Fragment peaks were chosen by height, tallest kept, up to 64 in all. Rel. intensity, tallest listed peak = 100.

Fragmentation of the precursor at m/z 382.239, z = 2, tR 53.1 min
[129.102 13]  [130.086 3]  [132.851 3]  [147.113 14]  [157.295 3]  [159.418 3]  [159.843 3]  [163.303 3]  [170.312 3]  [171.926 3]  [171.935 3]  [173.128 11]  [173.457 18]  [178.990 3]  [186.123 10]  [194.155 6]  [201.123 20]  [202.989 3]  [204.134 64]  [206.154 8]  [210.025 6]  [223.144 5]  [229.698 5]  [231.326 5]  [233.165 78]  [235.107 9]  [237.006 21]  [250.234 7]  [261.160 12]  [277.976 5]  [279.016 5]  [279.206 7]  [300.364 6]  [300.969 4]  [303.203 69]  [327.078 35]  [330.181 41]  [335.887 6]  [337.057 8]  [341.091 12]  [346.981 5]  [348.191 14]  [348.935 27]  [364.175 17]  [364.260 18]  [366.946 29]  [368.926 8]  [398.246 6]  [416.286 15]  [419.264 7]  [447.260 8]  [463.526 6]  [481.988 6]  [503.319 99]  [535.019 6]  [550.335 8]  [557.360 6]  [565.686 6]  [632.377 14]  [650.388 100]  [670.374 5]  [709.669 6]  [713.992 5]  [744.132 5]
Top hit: IFSLVGK
Estimated probability: 0.99
Theoretical neutral mass: 762.4640 Da
Share of listed intensity explained: 61%
Cleavages seen: 6 of 6
Protein's organism: Dehalococcoides mccartyi
Measured neutral mass: 762.463 Da
Residues whose order the peaks leave open: none
Identified fragments: 129.102 is y1-H2O; 130.086 is y1-NH3; 147.113 is y1; 173.128 is int(SL-CO); 186.123 is y2-H2O; 201.123 is int(SL); 204.134 is y2; 233.165 is a2; 235.107 is int(FS); 261.160 is b2; 303.203 is y3; 330.181 is b3-H2O; 348.191 is b3; 416.286 is y4; 447.260 is int(FSLV); 503.319 is y5; 632.377 is y6-H2O; 650.388 is y6

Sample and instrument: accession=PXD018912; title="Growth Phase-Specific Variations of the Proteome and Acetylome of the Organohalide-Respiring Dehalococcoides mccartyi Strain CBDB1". Material from Dehalococcoides mccartyi CBDB1 was analysed. Conditions of this sample: strain: CBDB1; material: cells; medium: carbonate-buffered synthetic medium with acetate, hydrogen and 1,2,3-trichlorobenzene. Proteins were subjected to digestion with trypsin.